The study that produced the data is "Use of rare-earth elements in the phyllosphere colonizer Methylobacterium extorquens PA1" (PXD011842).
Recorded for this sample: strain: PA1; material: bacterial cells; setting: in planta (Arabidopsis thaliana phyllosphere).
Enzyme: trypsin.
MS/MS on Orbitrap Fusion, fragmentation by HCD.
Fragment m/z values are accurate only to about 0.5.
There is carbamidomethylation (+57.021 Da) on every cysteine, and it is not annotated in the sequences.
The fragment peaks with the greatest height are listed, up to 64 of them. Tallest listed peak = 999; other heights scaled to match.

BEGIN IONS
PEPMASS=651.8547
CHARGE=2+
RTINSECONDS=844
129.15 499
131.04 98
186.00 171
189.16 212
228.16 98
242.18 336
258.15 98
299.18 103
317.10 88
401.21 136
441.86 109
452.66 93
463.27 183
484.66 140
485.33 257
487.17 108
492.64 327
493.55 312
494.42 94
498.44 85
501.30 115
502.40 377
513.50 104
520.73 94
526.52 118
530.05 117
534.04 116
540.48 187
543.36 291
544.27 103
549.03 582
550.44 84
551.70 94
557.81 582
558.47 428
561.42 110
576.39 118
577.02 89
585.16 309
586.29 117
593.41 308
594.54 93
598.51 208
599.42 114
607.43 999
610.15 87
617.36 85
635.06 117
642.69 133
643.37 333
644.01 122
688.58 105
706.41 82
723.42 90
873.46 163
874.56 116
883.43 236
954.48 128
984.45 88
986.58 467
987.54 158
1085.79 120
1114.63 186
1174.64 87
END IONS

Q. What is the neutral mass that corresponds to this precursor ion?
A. Multiplying (m/z − 1.00728) by 2 gives a neutral mass of 1301.695 Da.

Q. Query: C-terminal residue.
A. Alanine, symbol A.

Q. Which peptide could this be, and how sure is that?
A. {"KSGKESAGQLQVA": "secure"}

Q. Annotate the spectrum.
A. 189.16 = y2, 299.18 = y3-H2O, 317.10 = y3, 401.21 = b4, 557.81 = b11++, 558.47 = y5, 607.43 = b12++, 617.36 = b6, 873.46 = b9, 874.56 = b9 isotope, 986.58 = b10, 987.54 = b10 isotope, 1114.63 = b11, 1174.64 = y12

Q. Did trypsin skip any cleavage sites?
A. 2 missed, following K1 and K4.

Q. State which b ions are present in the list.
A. b4, b6, b9, b10, b11 and b12.